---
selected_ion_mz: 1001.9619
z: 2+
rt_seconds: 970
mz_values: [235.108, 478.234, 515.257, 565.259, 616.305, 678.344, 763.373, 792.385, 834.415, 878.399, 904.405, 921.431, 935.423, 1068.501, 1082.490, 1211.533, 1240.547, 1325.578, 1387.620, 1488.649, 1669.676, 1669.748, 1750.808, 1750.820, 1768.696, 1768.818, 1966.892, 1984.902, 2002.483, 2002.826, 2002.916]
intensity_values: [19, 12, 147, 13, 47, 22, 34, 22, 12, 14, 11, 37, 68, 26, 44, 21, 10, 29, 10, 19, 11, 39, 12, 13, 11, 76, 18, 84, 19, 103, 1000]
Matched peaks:
* 515.257 = y4
* 616.305 = y5 +T
* 763.373 = y6 +F
* 878.399 = y7 +D
* 935.423 = y8 +G
* 1082.490 = y9 +F
* 1211.533 = y10 +E
* 1325.578 = y11 +N
* 1669.748 = y15
* 1768.818 = y16 +V
* 235.108 = b2 +YA
* 478.234 = b5 +VGS
* 565.259 = b6 +S
* 678.344 = b7 +L
* 792.385 = b8 +N
* 921.431 = b9 +E
* 1068.501 = b10 +F
* 1240.547 = b12 +GD
* 1387.620 = b13 +F
* 1488.649 = b14 +T
* 1750.808 = y16-H2O
* 904.405 = b9-NH3
* 2002.916 = precursor
Putative peptide: YAVGSSLNEFGDFTPQDR (prob. 0.99)
Formula: C88H127N23O31; Monoisotopic mass: 2001.9068 Da; Mass error: +1.2 ppm; Intensity explained: 86%; Bond coverage: 12 of 17; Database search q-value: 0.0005; Precursor neutral mass: 2001.909 Da; Order not shown by the fragments: Y1-A2, G4-S5, P15-R18

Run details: Digestion: trypsin. Instrument = autoflex; fragmentation = CID.